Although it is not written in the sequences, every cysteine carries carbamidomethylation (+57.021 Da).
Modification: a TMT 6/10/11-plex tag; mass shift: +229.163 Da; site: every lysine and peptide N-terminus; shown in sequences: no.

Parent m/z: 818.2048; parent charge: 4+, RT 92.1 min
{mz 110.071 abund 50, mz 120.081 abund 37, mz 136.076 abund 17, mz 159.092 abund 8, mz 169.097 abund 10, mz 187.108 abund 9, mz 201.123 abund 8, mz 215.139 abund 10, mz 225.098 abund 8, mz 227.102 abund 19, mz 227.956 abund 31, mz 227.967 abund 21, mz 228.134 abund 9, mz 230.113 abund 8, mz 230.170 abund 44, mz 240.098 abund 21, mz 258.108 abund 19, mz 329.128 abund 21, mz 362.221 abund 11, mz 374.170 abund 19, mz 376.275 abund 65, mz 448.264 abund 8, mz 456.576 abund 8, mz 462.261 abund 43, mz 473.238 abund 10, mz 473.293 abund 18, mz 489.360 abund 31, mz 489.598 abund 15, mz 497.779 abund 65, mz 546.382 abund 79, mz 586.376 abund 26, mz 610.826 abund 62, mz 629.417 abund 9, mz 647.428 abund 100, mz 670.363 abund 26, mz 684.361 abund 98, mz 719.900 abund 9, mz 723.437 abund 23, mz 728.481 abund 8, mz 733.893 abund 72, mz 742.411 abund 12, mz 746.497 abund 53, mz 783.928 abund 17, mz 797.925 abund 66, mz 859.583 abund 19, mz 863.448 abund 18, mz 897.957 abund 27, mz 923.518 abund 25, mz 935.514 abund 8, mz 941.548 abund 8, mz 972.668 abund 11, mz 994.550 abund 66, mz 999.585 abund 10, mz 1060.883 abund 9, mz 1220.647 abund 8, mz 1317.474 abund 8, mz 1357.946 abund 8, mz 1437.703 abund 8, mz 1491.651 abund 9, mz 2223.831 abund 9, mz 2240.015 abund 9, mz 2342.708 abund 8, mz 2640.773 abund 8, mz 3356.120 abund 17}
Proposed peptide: TAAIHAEAPEFVQMSVEQEILVTGIK
Assignment confidence: high, 99%
Precursor mass error: +3.6 ppm
Protein match: ATP synthase subunit beta, mitochondrial (ATPsynbeta, Q05825)
Location: 140-165
Species: Drosophila melanogaster
Precursor neutral mass: 3268.790 Da
Ions assigned: imm(H) (110.071); imm(F) (120.081); internal-AP (169.097); internal-SV (187.108); internal-VT (201.123); internal-PE (227.102); internal-VQ (228.134); internal-EQ-CO (230.113); tag ion (230.170); internal-EQ-H2O (240.098); internal-EQ (258.108); b5²⁺ (362.221); internal-PEF (374.170); y1 (376.275); b7²⁺ (462.261); internal-PEFV (473.238); b3 (473.293); y2 (489.360); b8²⁺ (497.779); y3 (546.382); b4 (586.376); b10²⁺ (610.826); y4-H2O (629.417); y4 (647.428); b11²⁺ (684.361); b5 (723.437); y5-H2O (728.481); b12²⁺ (733.893); y5 (746.497); b13²⁺ (797.925); y6 (859.583); b14²⁺ (863.448); b15-H2O²⁺ (897.957); b7 (923.518); y7 (972.668); b8 (994.550); b10 (1220.647)

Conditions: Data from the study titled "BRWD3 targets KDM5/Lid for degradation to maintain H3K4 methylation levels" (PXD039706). Species of origin: Drosophila melanogaster. Experimental condition: material: embryos; time: 18-24 h after egg laying; extract: anti-HA immunoprecipitation; mixed conditions: BRWD3-HA IP and Oregon-R control IP, 3 replicates each. Enzyme used for proteolysis: trypsin. MS instrument: Orbitrap Fusion | fragmentation: HCD.